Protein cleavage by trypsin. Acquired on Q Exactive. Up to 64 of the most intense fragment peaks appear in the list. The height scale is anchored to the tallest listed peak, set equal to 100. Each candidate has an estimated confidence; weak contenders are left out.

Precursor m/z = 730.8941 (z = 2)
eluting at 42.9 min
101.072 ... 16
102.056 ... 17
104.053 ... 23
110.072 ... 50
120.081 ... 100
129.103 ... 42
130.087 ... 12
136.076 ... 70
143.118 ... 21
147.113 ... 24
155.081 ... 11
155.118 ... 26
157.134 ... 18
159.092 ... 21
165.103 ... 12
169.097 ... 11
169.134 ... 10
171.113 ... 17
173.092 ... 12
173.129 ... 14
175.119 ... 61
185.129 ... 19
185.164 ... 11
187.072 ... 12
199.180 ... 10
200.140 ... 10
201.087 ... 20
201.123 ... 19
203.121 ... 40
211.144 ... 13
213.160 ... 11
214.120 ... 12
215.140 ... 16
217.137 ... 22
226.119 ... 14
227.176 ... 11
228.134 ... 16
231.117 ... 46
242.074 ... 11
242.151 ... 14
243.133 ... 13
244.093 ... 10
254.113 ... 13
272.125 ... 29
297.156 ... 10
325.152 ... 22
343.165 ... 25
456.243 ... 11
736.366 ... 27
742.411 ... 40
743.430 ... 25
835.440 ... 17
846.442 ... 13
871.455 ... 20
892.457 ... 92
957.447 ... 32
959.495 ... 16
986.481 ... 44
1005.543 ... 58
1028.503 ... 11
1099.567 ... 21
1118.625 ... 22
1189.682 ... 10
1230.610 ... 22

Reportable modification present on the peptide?
Modifications to report: none.

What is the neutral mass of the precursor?
The value is 1459.774 Da, the product of (m/z − 1.00728) and 2.

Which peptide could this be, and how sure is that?
EAAALLGVSEMTIR 99%

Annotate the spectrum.
a1 (102.06); immonium M (104.05); a2 (173.09); y1 (175.12); b2 (201.09); internal AAA (214.12); b3-H2O (254.11); b3 (272.13); b4-H2O (325.15); b4 (343.17); b5 (456.24); y6 (736.37); y7 (835.44); y8 (892.46); y9 (1005.54); y10 (1118.63)

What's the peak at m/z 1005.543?
m/z 1005.543 is labelled y9, which refers to the last 9 residues (LGVSEMTIR), charge 1+.

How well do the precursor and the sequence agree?
The calculated m/z equals 730.8925; accordingly, the error equals +2.2 ppm.